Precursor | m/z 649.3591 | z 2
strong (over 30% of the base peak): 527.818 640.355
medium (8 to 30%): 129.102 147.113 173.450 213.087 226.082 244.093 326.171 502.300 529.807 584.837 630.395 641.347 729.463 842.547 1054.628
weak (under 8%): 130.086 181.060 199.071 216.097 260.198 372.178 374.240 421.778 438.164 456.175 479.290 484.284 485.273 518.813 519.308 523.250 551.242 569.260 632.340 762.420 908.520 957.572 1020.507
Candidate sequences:
1. ENPDIVKQNIK	99%
Calculated mass: 1296.7038 Da; Intensity explained: 86%; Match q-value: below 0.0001
Labelled peaks: 147.11 = y1, 260.20 = y2, 374.24 = y3, 502.30 = y4, 630.40 = y5, 729.46 = y6, 842.55 = y7, 421.78 = y7++, 957.57 = y8, 479.29 = y8++, 1054.63 = y9, 527.82 = y9++, 584.84 = y10++, 244.09 = b2, 456.18 = b4, 569.26 = b5, 129.10 = y1-H2O, 130.09 = y1-NH3, 485.27 = y4-NH3, 518.81 = y9-H2O++, 519.31 = y9-NH3++, 226.08 = b2-H2O, 438.16 = b4-H2O, 551.24 = b5-H2O, 1020.51 = b9-H2O, 216.10 = a2, 640.36 = precursor-H2O++, 213.09 = internal PD, 326.17 = internal PDI

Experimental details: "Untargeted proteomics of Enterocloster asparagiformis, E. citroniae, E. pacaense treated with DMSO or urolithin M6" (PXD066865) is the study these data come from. Protein digestion was performed with trypsin. Run on Orbitrap Fusion.